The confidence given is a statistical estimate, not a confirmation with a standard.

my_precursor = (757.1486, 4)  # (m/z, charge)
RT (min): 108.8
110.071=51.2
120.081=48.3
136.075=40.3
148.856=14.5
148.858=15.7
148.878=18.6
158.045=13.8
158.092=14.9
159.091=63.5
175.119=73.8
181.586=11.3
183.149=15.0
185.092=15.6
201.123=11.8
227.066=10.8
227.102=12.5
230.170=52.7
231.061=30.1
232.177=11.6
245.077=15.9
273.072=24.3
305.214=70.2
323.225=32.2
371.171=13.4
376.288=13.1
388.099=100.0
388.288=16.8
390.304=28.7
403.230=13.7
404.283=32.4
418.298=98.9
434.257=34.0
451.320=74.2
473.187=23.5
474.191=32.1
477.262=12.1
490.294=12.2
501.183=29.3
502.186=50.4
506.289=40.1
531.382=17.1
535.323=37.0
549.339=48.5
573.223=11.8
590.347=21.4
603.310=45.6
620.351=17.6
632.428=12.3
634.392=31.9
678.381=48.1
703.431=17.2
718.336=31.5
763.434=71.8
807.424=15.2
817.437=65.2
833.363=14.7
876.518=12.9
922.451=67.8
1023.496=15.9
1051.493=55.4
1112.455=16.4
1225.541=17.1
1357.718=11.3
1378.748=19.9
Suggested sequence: [TMTpro]-LMEEDELPSWIIK[TMTpro]DDAEVER (prob. 99%)
Modifications: a TMTpro tag on the N-terminus and a TMTpro tag on K13
Chemical formula: C121[13C]14H215N27[15N]4O44S
Theoretical neutral mass: 3024.5611 Da
Error: +1.4 ppm
Matched intensity: 37%
Backbone bonds with an ion: 12 of 19
Precursor neutral mass: 3024.565 Da
Stretches of unproven order: L7-I11, I12-K13, A16-E17, V18-E19
Peaks accounted for: 418.298: b1; 175.119: y1; 305.214: cleaved tag; 922.451: b5; 159.091: W immonium; 1051.493: b6; 549.339: b2; 678.381: b3; 603.310: y5; 718.336: y6; 390.304: a1; 1378.748: y9; 1023.496: a6; 807.424: b4; 158.092: y1-NH3; 833.363: y7; 403.230: y3; 371.171: int. PSW
Likely co-fragmented peptide: [TMTpro]-GSGPVDLLLC[Carbamidomethyl]C[Carbamidomethyl]GDFQAVR (3+), giving 506.289: b3; 620.351: y5; 817.437: b6; 1112.455: y9; 1225.541: y10

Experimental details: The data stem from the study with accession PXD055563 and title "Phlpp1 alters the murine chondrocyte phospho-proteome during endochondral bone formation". Organism of origin: Mus musculus. The sample: material: chondrocytes; extract: total protein (unenriched); fraction: 08. enzyme=trypsin. The mass spectrometer was Orbitrap Fusion Lumos.